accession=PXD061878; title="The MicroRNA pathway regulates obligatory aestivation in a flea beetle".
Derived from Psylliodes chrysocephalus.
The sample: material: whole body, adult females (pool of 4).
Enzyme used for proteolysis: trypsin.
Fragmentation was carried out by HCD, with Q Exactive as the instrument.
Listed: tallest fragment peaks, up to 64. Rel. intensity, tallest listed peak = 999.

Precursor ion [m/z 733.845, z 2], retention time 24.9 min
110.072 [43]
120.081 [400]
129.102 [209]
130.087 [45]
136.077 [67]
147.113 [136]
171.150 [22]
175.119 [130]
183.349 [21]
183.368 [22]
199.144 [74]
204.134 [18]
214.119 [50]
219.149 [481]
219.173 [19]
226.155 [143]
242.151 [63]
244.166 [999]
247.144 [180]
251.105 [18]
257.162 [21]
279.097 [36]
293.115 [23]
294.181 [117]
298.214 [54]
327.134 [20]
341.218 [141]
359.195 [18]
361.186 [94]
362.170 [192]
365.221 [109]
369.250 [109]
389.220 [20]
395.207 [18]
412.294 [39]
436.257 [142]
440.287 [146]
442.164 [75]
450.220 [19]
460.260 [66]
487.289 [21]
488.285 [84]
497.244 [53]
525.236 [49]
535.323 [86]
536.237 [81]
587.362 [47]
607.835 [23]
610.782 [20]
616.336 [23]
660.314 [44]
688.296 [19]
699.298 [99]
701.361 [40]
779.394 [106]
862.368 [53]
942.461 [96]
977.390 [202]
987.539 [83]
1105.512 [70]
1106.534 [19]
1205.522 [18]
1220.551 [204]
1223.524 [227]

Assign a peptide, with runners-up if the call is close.
FVDYYYEKDPK
Chance of being right: 0.99

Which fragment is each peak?
y2 244.166, a2 219.149, immonium F 120.081, b9 1223.524, y1-18 129.102, y9 1220.551, b3 362.170, b2 247.144, y2-18 226.155, y1 147.113, y6 779.394, y7 942.461, int(YEKD) 536.237, int(DYY) 442.164, y8 1105.512, immonium Y 136.077, a4 497.244, b4 525.236, y1-17 130.087, y10^2 660.314, int(DY) 279.097, y5 616.336, int(YE) 293.115, y4 487.289, int(YY) 327.134, y9^2 610.782, b5 688.296, b9-18 1205.522, y3 359.195, int(DY-28) 251.105

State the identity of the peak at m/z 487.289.
The peak at m/z 487.289 is assigned to y4, which represents the last 4 residues (KDPK), charge 1+.